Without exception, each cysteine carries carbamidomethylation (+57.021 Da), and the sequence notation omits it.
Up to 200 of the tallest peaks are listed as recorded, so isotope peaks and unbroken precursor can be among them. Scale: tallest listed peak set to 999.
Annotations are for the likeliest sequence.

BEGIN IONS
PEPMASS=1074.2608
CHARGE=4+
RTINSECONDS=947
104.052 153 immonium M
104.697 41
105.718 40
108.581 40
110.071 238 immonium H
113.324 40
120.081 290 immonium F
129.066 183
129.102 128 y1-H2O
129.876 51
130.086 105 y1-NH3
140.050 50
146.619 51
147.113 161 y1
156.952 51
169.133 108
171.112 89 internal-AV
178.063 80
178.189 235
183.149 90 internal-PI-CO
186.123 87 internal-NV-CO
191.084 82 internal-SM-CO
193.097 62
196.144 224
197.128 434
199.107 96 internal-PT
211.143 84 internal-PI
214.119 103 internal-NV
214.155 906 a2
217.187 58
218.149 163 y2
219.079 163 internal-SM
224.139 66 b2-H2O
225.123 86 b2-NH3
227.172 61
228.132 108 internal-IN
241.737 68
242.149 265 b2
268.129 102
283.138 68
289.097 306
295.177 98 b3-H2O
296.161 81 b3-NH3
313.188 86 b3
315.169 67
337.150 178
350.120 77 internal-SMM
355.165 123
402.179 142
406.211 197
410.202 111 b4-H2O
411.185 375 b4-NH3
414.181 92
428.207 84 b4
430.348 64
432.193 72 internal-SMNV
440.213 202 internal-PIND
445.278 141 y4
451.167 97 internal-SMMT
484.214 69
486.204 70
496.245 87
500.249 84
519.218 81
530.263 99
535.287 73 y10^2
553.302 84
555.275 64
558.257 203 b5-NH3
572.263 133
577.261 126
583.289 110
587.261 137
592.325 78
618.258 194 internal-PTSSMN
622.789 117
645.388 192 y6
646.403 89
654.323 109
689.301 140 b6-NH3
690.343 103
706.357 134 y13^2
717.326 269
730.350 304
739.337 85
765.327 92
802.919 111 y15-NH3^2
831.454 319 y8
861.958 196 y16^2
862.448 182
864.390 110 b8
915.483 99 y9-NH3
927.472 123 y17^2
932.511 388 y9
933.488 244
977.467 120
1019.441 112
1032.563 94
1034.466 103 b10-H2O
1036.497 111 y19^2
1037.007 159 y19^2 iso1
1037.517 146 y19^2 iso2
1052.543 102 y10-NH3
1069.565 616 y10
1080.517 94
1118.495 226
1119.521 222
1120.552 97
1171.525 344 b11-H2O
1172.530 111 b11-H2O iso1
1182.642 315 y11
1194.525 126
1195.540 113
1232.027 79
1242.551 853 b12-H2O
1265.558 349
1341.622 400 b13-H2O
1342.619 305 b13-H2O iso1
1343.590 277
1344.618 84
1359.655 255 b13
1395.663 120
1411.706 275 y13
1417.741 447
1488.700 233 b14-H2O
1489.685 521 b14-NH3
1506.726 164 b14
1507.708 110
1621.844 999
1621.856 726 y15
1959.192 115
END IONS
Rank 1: QIADFMASTSHAVFPTSSMNVSMMTPINDLHTADSLNLAK [0.90]
Modifications: none; Chemical formula: C184H293N49O61S4; Matched intensity: 57%; Bond coverage: 19 of 39; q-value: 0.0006; Residues whose order the peaks leave open: Q1-I2, F5-S8, T9-V13, P15-V21, S22-M23, P26-I27, N28-D29, A33-D34, S35-L36, N37-L38

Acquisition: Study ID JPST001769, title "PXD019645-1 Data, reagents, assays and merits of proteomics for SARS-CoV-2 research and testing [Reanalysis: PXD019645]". The digestion used trypsin. These spectra were measured on Orbitrap Fusion Lumos.